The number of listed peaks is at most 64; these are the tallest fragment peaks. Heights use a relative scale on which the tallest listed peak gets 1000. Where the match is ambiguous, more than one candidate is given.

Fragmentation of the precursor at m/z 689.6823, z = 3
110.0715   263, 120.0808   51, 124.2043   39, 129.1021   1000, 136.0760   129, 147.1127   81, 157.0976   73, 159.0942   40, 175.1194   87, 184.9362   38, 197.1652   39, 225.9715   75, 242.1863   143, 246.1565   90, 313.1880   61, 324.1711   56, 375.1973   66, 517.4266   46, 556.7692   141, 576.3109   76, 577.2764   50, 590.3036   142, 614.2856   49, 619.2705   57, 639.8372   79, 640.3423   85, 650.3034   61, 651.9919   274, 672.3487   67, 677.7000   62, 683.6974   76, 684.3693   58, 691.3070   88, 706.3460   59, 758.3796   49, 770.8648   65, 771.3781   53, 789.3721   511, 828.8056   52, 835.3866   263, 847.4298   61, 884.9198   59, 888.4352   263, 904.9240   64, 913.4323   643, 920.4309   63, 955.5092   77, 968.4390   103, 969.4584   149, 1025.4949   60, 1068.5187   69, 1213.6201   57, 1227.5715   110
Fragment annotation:
m/z 175.12: y1 +R
m/z 246.16: y2 +A
m/z 375.20: y3 +E
m/z 619.27: y5 +ED
m/z 789.37: y7 +VA
m/z 888.44: y8 +V
m/z 1025.49: y9 +H
m/z 556.77: y10^2 +S
m/z 1227.57: y11 +D
m/z 614.29: y11^2
m/z 706.35: y13^2 +AI
m/z 770.86: y14^2 +E
m/z 835.39: y15^2 +E
m/z 884.92: y16^2 +V
m/z 913.43: y17^2 +G
m/z 651.99: y18^3 +K
m/z 242.19: b2 +LK
m/z 955.51: b9
m/z 590.30: b11^2 +SH
m/z 639.84: b12^2 +V
m/z 904.92: y17-17^2
m/z 129.10: internal GV-28
m/z 157.10: internal GV
m/z 110.07: H immonium
m/z 640.34: b12^2 iso1
Putative peptide: LKGVEEAIDSHVVAEDEAR - 99%
PTMs: none; Theoretical neutral mass: 2066.0280 Da; Bond coverage: 15 of 18; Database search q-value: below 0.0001; Neutral mass: 2066.025 Da

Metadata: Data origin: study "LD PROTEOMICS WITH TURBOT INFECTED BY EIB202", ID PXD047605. Derived from Scophthalmus maximus. Conditions of this sample: material: liver lipid droplets; time: 48 hours post-injection; treatment: PBS injection (control). Proteins were proteolysed with trypsin. Instrument used: Q Exactive HF. Fragmentation used: HCD.